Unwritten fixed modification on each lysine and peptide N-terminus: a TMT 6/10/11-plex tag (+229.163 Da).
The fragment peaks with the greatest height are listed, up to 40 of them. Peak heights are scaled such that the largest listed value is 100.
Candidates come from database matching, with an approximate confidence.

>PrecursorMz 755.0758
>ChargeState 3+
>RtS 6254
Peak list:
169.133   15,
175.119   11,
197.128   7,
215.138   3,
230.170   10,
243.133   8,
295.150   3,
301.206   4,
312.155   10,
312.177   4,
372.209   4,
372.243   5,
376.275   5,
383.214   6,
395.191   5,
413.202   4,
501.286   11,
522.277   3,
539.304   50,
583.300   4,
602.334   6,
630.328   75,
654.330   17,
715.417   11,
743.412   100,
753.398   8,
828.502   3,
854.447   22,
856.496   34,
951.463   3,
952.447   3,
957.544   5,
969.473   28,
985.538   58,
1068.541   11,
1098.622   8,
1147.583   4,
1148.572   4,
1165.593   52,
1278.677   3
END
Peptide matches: {"AAEEIIELPVDTVDGVAHR": 0.99}
Mods: only the fixed ones
Formula: C96[13C]4H164N25[15N]O33
Theoretical neutral mass: 2262.2059 Da
Matched intensity: 98%
Bonds covered: 17 of 18
Organism: Drosophila melanogaster
Neutral mass: 2262.206 Da
Residues whose order the peaks leave open: G15-V16
Peak labels:
y1 +R: 175.12
y2 +H: 312.18
y3 +A: 383.21
y5 +GV: 539.30
y6 +D: 654.33
y7 +V: 753.40
y8 +T: 854.45
y9 +D: 969.47
y10 +V: 1068.54
y11 +P: 1165.59
y11(2+): 583.30
y12 +L: 1278.68
b1 +A: 301.21
b2 +A: 372.24
b3 +E: 501.29
b4 +E: 630.33
b5 +I: 743.41
b6 +I: 856.50
b7 +E: 985.54
b8 +L: 1098.62
y2-NH3: 295.15
y5-NH3: 522.28
y9-H2O: 951.46
y9-NH3: 952.45
y11-H2O: 1147.58
y11-NH3: 1148.57
a4: 602.33
a5: 715.42
a6: 828.50
a7: 957.54
int(PV-CO): 169.13
int(PV): 197.13
int(EI-CO): 215.14
int(EI): 243.13
int(PVD): 312.16
int(PVDT): 413.20
tag ion: 230.17

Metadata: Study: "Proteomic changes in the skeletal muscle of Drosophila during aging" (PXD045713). Source species: Drosophila melanogaster. Sample conditions: run type: fraction series; strain: w1118; material: thorax (skeletal muscle), male; mixed conditions: age 1 week and 8 weeks; fraction: 1. Protease used: trypsin. Instrument: Orbitrap Fusion (fragmentation by HCD).